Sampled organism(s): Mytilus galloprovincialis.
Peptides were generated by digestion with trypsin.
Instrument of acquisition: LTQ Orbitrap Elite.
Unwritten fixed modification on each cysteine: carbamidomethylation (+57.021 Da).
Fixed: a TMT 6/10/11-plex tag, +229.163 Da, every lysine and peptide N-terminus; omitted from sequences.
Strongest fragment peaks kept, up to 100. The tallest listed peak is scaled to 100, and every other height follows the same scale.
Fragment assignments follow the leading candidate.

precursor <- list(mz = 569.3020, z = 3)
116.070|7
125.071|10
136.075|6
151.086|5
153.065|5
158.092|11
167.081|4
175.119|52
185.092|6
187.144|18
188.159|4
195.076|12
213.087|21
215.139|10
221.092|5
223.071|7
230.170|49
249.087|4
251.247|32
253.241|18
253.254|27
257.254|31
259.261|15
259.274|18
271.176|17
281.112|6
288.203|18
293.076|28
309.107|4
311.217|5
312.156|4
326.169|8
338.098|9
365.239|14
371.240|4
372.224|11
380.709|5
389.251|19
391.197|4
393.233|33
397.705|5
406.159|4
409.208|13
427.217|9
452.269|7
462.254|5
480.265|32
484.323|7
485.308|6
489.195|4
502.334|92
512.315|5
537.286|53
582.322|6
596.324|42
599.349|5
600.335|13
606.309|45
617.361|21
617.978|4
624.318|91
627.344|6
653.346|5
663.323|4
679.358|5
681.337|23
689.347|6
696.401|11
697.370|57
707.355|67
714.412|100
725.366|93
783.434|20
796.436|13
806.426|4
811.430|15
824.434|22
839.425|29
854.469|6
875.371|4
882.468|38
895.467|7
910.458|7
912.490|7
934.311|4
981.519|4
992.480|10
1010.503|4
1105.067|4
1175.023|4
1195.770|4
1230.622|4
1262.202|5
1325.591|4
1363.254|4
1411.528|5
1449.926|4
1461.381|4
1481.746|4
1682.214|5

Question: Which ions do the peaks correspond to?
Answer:
y1	175.119
y2	288.203
y3	389.251
y4	502.334
y5	617.361
y6	714.412
y7	811.430
y8	882.468
b1	393.233
b2	480.265
b3	537.286
b4	624.318
b5	725.366
b6	824.434
b7	895.467
b8	992.480
y1-17	158.092
y2-17	271.176
y3-18	371.240
y3-17	372.224
y4-18	484.323
y4-17	485.308
y5-18	599.349
y5-17	600.335
y6-18	696.401
y7-17^2+	397.705
b2-18	462.254
b4-18	606.309
b5-18	707.355
b6-18	806.426
a1	365.239
a2	452.269
a4	596.324
a5	697.370
a6	796.436
int N(-17.03)P-28	167.081
int PD-28	185.092
int LT-28	187.144
int N(-17.03)P	195.076
int PD	213.087
int LT	215.139
int PDL	326.169
int PDLT	427.217
Imm-Y	136.075
tag ion	230.170

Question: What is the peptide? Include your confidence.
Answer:
- YSGSTVAN(-17.03)PDLTIR (prob. 0.90)

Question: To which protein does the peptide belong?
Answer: Hemicentin (MGAL_10B047027, A0A8B6FU41), residues 2003 to 2016.